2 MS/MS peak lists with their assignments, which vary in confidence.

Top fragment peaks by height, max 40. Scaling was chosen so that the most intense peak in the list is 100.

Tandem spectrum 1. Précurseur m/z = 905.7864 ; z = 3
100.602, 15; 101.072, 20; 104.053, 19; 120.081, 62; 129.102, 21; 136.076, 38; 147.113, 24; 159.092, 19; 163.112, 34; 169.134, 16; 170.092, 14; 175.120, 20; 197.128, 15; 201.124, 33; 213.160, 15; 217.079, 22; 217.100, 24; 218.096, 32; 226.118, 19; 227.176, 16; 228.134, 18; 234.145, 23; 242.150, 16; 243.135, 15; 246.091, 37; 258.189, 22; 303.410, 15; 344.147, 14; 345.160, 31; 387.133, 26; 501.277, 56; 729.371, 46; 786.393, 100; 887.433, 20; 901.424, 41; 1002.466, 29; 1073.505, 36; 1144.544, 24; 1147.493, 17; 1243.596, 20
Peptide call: NMITGAAQMDGGILVVSAPDGPM[+15.9949]PQTK, tentative
Labelled peaks: 786.393 is y(24)^3+, 246.091 is b(2), 218.096 is a(2), 147.113 is y(1), 1144.544 is y(11), 129.102 is y(1)-18, 101.072 is Imm-Q, 1243.596 is y(12), 104.053 is Imm-M, 228.134 is y(4)-18^2+, 1147.493 is b(12)

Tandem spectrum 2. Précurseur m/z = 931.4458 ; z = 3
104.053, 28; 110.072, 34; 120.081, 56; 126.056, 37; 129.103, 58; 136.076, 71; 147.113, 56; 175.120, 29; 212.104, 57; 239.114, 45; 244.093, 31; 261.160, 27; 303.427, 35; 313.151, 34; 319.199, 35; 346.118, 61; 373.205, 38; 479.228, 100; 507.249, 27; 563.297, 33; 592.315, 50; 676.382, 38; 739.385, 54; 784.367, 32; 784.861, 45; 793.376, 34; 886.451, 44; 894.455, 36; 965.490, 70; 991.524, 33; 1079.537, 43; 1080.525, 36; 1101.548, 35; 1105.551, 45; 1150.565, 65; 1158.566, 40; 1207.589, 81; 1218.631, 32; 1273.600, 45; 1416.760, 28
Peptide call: HTGPGILSMANAGPNTNGSQFFIC[+57.0215]TAK via the M+1 peak, good
Elemental formula: C120H187N35O38S2; Monoisotopic mass: 2790.3218 Da
Labelled peaks: 479.228 is y(4), 1207.589 is b(13), 965.490 is b(10), 1150.565 is b(12), 129.103 is y(1)-18, 212.104 is internal PN, 147.113 is y(1), 120.081 is Imm-F, 739.385 is y(6), 592.315 is y(5), 239.114 is b(2), 784.861 is y(14)-17^2+ 13C, 886.451 is y(7), 1079.537 is b(11), 1158.566 is y(10), 676.382 is b(7), 373.205 is b(8)-18^2+, 894.455 is b(9), 319.199 is y(3), 1101.548 is y(9), 110.072 is Imm-H, 313.151 is internal PNT, 563.297 is b(6), 784.367 is y(14)-17^2+, 104.053 is Imm-M, 261.160 is internal FI

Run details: enzyme=trypsin. Fragmentation was carried out by HCD.